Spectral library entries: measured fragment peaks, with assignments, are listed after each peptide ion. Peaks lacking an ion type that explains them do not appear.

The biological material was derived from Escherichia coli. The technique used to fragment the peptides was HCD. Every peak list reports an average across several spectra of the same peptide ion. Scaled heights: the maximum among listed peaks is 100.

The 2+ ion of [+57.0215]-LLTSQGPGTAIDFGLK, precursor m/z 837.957
120.0818 : 2 <immonium F>
129.1033 : 5 <y1-H2O>
130.0872 : 2 <y1-NH3>
143.1191 : 75 <a1>
147.1142 : 5 <y1>
215.1412 : 6 <int LT>
256.2040 : 100 <a2>
260.1995 : 3 <y2>
284.1995 : 31 <b2>
317.1494 : 3 <int TSQ>
317.2207 : 5 <y3>
320.1285 : 3 <int DFG>
367.2357 : 5 <b3-H2O>
374.1710 : 3 <int TSQG>
385.2477 : 15 <b3>
454.2684 : 4 <b4-H2O>
464.2905 : 16 <y4>
555.2805 : 3 <int PGTAID>
579.3170 : 15 <y5>
582.3224 : 3 <b5-H2O>
657.3604 : 5 <b6>
692.4059 : 7 <y6>
763.4408 : 8 <y7>
864.4901 : 3 <y8>
921.5090 : 5 <y9>
1018.5625 : 26 <y10>
1057.5780 : 3 <y11-H2O>
1075.5861 : 35 <y11>
1186.6237 : 8 <y12-NH3>
1290.6833 : 11 <y13>
1391.7273 : 20 <y14>
Confidence in the match: 99%

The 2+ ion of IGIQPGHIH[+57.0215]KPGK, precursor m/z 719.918
101.0712 : 23 <immonium Q>
110.0716 : 7 <immonium H>
129.1024 : 17 <y1-H2O>
143.1182 : 6 <a2>
147.1126 : 13 <y1>
171.1125 : 17 <b2>
186.1238 : 7 <y2-H2O>
204.1342 : 16 <y2>
242.1496 : 20 <int IQ>
283.1766 : 6 <y3-H2O>
284.1966 : 21 <b3>
299.1709 : 18 <int GIQ>
301.1874 : 90 <y3>
323.1825 : 13 <int H[+57.0215]K>
412.2543 : 21 <b4>
429.2806 : 19 <y4>
514.2934 : 36 <y9++>
599.3040 : 11 <int PGHIH[+57.0215]>
623.3624 : 15 <y5>
634.8642 : 6 <y11++>
663.3736 : 19 <y12++>
703.3857 : 10 <b7>
736.4472 : 8 <y6>
816.4714 : 11 <b8>
873.4971 : 9 <y7>
930.5238 : 8 <y8>
1010.5600 : 12 <b9>
1027.5781 : 100 <y9>
1138.6429 : 47 <b10>
Confidence in the match: 95%

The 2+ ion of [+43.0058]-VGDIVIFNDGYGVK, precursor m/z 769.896
115.0874 : 44 <a1>
120.0815 : 24 <immonium F>
129.1029 : 22 <y1-H2O>
130.0869 : 10 <y1-NH3>
136.0764 : 14 <immonium Y>
143.0822 : 65 <b1>
147.1135 : 19 <y1>
157.0978 : 6 <int GV>
185.1657 : 11 <int IV-CO>
200.1040 : 6 <b2>
201.1242 : 12 <int DI-CO>
213.1606 : 10 <int IV>
229.1193 : 6 <int DI>
229.1562 : 34 <y2-NH3>
286.1409 : 16 <int GDI>
287.1379 : 4 <a3>
303.2040 : 18 <y3>
315.1311 : 100 <b3>
385.2094 : 16 <int GDIV>
400.2209 : 32 <a4>
428.2155 : 81 <b4>
466.2679 : 9 <y4>
523.2899 : 33 <y5>
527.2845 : 32 <b5>
638.3188 : 13 <y6>
735.3286 : 4 <y7-NH3>
752.3596 : 28 <y7>
899.4289 : 68 <y8>
1012.5130 : 74 <y9>
1111.5822 : 56 <y10>
1224.6660 : 7 <y11>
1396.7133 : 9 <y13>
Confidence in the match: 99%

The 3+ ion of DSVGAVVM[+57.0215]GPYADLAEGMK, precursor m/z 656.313
136.0770 : 56 <immonium Y>
147.1140 : 32 <y1>
175.0728 : 100 <a2>
185.0572 : 20 <b2-H2O>
203.0677 : 78 <b2>
278.1533 : 15 <y2>
284.1234 : 59 <b3-H2O>
335.1742 : 48 <y3>
464.2169 : 22 <y4>
535.2533 : 22 <y5>
648.3378 : 32 <y6>
763.3640 : 19 <y7>
834.4019 : 16 <y8>
1094.5176 : 31 <y10>
1151.5389 : 61 <y11>
Confidence in the match: 99%